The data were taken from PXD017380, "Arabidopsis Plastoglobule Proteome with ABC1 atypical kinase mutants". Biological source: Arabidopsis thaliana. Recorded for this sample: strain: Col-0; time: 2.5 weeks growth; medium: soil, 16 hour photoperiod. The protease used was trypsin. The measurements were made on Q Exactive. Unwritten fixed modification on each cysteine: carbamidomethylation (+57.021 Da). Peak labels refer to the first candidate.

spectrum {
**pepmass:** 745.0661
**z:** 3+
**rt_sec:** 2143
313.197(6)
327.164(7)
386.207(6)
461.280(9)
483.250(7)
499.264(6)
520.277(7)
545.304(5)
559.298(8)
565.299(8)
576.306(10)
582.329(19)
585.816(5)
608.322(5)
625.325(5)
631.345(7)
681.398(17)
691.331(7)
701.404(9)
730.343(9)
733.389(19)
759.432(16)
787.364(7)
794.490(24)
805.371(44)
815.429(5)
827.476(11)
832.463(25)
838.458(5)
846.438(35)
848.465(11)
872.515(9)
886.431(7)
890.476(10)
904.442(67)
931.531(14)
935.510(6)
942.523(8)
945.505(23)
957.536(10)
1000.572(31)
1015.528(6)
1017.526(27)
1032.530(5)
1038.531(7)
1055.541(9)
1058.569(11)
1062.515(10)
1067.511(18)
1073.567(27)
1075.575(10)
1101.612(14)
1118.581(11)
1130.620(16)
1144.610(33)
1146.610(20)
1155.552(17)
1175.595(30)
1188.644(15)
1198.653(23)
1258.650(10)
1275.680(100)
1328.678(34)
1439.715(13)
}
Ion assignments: 386.21 (int(TNGL)), 461.28 (y_4), 565.30 (b_6-NH3), 576.31 (y_5), 582.33 (b_6), 681.40 (b_7), 691.33 (y_6), 787.36 (y_7-H2O), 794.49 (b_8), 805.37 (y_7), 886.43 (y_8-H2O), 904.44 (y_8), 957.54 (b_9), 1017.53 (y_9), 1058.57 (y_20-H2O^2), 1118.58 (y_10), 1175.60 (y_11), 1198.65 (b_12-H2O), 1258.65 (y_12-H2O), 1439.72 (y_13)
Possible identities:
#1 VPTNGLVLYTGTIVNDDGKEK, near certain
PTMs: none; Molecular formula: C98H161N25O34; Calculated monoisotopic mass: 2232.1638 Da; Mass error: +5.7 ppm; Backbone bonds with an ion: 12 of 20; Protein: Eukaryotic peptide chain release factor subunit 1-2 (ERF1-2, Q9LPV8); Protein positions: 85-105; Species: Arabidopsis thaliana; Precursor neutral mass: 2232.176 Da; Order not fixed by the main ion series: V1-L6, G18-K21